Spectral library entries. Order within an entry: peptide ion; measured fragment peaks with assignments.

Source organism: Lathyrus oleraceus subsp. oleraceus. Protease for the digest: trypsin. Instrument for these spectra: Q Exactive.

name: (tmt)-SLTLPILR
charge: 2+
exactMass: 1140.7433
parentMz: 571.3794
masses: [116.071,156.113,158.092,175.119,183.149,211.144,230.170,251.248,253.242,255.248,255.261,257.255,259.262,259.274,261.269,271.176,288.203,317.202,324.228,402.291,430.286,481.313,487.307,498.340,513.323,531.334,577.406,600.390,616.422,626.406,644.418,712.471,741.470,825.554,854.555,912.587,983.624,984.625,986.629,1141.750]
heights: [69,103,139,659,208,248,308,295,329,271,416,295,292,284,286,214,67,229,94,99,233,265,77,203,209,719,126,102,161,242,1000,146,109,155,178,155,167,579,287,890]
ion: [null,null,"y1-NH3","y1","internal LP-CO","internal LP","whole tag",null,null,null,null,null,null,null,null,"y2-NH3","y2","b1","internal LPI","a2","b2","y4-NH3",null,"y4","b3-H2O","b3",null,null,"a4","b4-H2O","b4","y6","b5","y7","b6",null,null,null,null,"parent"]
Certainty: 99%

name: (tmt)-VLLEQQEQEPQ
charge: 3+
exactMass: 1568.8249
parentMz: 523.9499
masses: [147.076,181.097,195.077,209.092,212.103,213.087,223.071,227.103,230.114,230.170,239.114,240.098,241.082,244.129,253.248,255.258,257.261,258.109,259.268,301.244,328.255,329.239,351.130,352.114,368.156,369.140,386.167,414.328,442.323,462.162,463.145,497.199,527.412,555.407,656.455,684.449,701.475,784.513,812.507,940.566]
heights: [342,42,56,50,71,34,46,124,30,206,39,343,186,625,57,56,51,142,49,189,29,526,100,88,64,85,32,83,1000,28,32,32,91,705,89,435,53,29,120,38]
ion: ["y1",null,null,null,null,null,null,"y2-NH3","internal EQ-CO","whole tag",null,"internal EQ-H2O",null,"y2",null,null,null,"internal EQ",null,"a1",null,"b1",null,null,"internal EQQ-H2O",null,"internal EQQ","a2","b2",null,null,null,"a3","b3","a4","b4",null,"a5","b5","b6"]
Certainty: 99%

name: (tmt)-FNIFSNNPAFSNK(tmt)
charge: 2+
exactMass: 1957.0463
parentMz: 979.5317
masses: [110.071,120.081,186.153,188.159,230.170,230.182,232.457,248.180,253.250,256.572,257.261,259.268,349.244,376.276,377.238,423.655,463.287,473.291,473.415,491.282,508.806,576.371,577.351,604.365,629.274,637.819,724.422,730.548,853.227,864.628,892.508,952.514,1028.516,1066.549,1176.789,1245.922,1258.634,1373.075,1694.635,1744.357]
heights: [65,82,43,79,958,44,42,102,906,44,1000,797,145,208,280,65,80,78,53,548,54,172,149,193,70,63,265,70,67,86,133,142,87,164,110,92,93,96,141,123]
ion: [null,"immonium F",null,null,"whole tag",null,null,null,null,null,null,null,"a1","y1","b1",null,"a2","y2-NH3",null,"b2",null,"a3","y3","b3",null,null,"y4",null,null,null,"y6","b6",null,"b7",null,null,null,null,null,null]
Certainty: 99%

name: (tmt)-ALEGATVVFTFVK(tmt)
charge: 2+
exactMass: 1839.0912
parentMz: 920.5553
masses: [110.072,120.081,173.150,186.153,188.160,230.170,248.180,251.248,255.256,257.261,259.268,273.212,301.207,351.311,376.275,386.296,414.291,427.252,475.345,515.339,543.334,600.355,622.412,643.398,659.352,671.392,723.460,728.410,744.447,754.430,772.440,843.516,853.498,870.528,871.509,969.599,970.578,1117.645,1685.984,1840.098]
heights: [50,104,50,53,33,722,64,1000,823,615,356,222,493,34,350,108,251,46,173,88,241,222,144,121,31,283,134,59,77,176,436,63,139,105,281,57,277,66,30,98]
ion: [null,"immonium F",null,null,null,"whole tag",null,null,null,null,null,"a1","b1",null,"y1","a2","b2",null,"y2","a3","b3","b4","y3","a5",null,"b5","y4",null,"a6","b6-H2O","b6","a7","b7-H2O","y5","b7","y6","b8","b9",null,"parent"]
Certainty: 99%